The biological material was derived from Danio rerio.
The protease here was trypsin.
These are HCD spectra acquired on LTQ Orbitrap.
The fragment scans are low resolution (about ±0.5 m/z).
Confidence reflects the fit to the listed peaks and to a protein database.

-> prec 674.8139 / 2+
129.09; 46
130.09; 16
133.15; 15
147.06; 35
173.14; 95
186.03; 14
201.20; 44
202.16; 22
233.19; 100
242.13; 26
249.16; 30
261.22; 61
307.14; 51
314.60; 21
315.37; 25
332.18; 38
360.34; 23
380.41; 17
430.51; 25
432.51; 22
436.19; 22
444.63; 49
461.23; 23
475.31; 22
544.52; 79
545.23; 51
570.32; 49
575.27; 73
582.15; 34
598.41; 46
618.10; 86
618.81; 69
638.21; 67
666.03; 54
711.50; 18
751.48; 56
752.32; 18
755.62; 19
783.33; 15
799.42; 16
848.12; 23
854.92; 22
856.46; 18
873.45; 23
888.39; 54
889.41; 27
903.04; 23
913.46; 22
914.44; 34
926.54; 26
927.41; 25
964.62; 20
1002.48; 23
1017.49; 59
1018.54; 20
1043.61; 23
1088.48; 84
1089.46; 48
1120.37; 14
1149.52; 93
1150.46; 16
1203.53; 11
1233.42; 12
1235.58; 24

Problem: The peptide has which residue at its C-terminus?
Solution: That is lysine (K).

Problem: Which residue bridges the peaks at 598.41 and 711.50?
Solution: Peak-to-peak difference 113.09; matches leucine or isoleucine (L/I), residue mass 113.08.

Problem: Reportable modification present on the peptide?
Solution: Yes: carbamidomethylation on C10.

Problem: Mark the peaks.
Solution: 233.19 a2+, 1088.48 y9+, 638.21 y5+, 261.22 b2+, 1017.49 y8+, 751.48 y6+, 888.39 y7+, 666.03 parent-H2O++, 545.23 y9++, 307.14 y2+, 444.63 y7++, 1089.46 y9+ M+1, 129.09 y1-H2O+, 598.41 b5+, 332.18 b3+, 147.06 y1+, 889.41 y7+ M+1, 1235.58 y10+, 461.23 b4+, 436.19 y3+, 913.46 b8+, 1018.54 y8+ M+1, 711.50 b6+, 752.32 y6+ M+1

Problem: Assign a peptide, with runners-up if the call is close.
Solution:
  IFAEHISDEC(cam)K, probability 99%